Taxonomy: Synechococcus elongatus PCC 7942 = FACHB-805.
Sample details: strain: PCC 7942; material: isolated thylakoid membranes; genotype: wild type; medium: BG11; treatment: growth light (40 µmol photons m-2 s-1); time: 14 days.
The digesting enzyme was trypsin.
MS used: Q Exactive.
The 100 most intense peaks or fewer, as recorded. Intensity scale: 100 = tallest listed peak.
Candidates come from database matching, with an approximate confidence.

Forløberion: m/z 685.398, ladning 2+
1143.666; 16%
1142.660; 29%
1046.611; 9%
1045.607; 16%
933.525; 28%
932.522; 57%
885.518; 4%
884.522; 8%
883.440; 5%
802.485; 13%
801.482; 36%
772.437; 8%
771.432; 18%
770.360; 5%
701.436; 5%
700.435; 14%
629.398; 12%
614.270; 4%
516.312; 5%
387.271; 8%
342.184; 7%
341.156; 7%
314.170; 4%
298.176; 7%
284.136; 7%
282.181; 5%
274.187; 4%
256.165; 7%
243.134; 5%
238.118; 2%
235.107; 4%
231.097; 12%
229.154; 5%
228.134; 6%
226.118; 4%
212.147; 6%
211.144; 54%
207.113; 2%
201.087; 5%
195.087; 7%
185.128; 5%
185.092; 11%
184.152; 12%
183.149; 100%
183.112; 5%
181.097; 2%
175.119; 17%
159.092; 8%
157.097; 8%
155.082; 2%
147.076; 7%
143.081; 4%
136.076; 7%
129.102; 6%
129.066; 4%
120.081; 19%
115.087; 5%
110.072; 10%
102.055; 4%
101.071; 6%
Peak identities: [(101.07, "a2"), (102.06, "E immonium"), (129.07, "b2"), (175.12, "y1"), (228.13, "b3"), (274.19, "y2"), (314.17, "int ALE"), (342.18, "int PIM"), (387.27, "y3"), (516.31, "y4"), (629.40, "y5"), (700.44, "y6"), (701.44, "y6 iso1"), (801.48, "y7"), (802.49, "y7 iso1"), (932.52, "y8"), (933.53, "y8 iso1"), (1045.61, "y9"), (1046.61, "y9 iso1"), (1142.66, "y10"), (1143.67, "y10 iso1")]
Top hit: AGVPIMTALEIVR
Confidence: very high, 99%
Other possibilities: n/a
Modified residues: none | Formula: C61H108N16O17S | Calculated monoisotopic mass: 1368.7799 Da | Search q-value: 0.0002 | Stretches of unproven order: A1-G2